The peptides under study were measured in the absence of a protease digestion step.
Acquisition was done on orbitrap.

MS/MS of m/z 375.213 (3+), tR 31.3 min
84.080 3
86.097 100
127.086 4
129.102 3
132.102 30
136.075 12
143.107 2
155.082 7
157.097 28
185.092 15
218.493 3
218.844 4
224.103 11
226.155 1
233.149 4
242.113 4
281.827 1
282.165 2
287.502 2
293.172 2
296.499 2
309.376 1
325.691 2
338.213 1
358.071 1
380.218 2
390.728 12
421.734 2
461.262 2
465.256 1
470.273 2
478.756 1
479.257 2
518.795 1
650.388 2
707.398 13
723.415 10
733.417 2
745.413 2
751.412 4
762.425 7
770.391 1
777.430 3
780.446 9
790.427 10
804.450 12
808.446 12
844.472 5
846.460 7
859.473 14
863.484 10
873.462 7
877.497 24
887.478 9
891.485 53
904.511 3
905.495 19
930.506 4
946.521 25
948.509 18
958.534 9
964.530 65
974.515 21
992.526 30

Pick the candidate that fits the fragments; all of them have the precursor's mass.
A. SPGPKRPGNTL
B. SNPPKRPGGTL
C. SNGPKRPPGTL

A (SPGPKRPGNTL).

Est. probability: 98%
Ion assignments:
mz,ion
132.102,y1
233.149,y2
470.273,y9²⁺
518.795,y10²⁺
185.092,b2
242.113,b3
777.430,b8
891.485,b9
992.526,b10
461.262,y9-H2O²⁺
224.103,b3-H2O
380.218,b8-H2O²⁺
873.462,b9-H2O
974.515,b10-H2O
157.097,a2
863.484,a9
964.530,a10
127.086,int(PG-CO)
155.082,int(PG)
226.155,int(PK)
84.080,Imm-K-NH3
86.097,Imm-L/I